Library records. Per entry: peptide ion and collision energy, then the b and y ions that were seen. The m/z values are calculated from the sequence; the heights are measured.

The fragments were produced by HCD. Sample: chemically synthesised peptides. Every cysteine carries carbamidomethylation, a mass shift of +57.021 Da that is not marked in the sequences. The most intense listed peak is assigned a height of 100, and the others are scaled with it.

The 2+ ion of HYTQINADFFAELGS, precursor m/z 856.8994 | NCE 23
276.155   23 (y3+)
405.198   10 (y4+)
545.751   27 (b9++)
619.285   76 (b10++)
643.320   16 (b5+)
654.804   96 (b11++)
719.325   100 (b12++)
775.867   49 (b13++)
804.378   22 (b14++)
828.400   84 (b7+)
943.427   27 (b8+)
1090.495   52 (b9+)
1237.564   35 (b10+)
1308.601   21 (b11+)
1437.643   51 (b12+)

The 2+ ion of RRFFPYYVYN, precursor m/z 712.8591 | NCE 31
133.061   19 (y1+)
296.124   42 (y2+)
313.210   6 (b2+)
352.703   3 (b5++)
395.193   2 (y3+)
434.235   31 (b6++)
460.278   3 (b3+)
515.767   100 (b7++)
558.256   2 (y4+)
565.301   97 (b8++)
607.346   7 (b4+)
646.832   57 (b9++)
818.372   4 (y6+)
867.462   10 (b6+)
965.440   2 (y7+)
1030.526   20 (b7+)
1129.594   18 (b8+)
1268.610   2 (y9+)
1292.657   3 (b9+)

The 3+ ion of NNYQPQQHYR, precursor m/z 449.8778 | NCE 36
175.119   31 (y1+)
229.093   16 (b2+)
238.124   4 (y3++)
338.182   37 (y2+)
366.183   5 (y5++)
392.156   6 (b3+)
414.709   63 (y6++)
475.241   40 (y3+)
603.300   61 (y4+)
731.358   48 (y5+)
828.411   100 (y6+)
956.470   2 (y7+)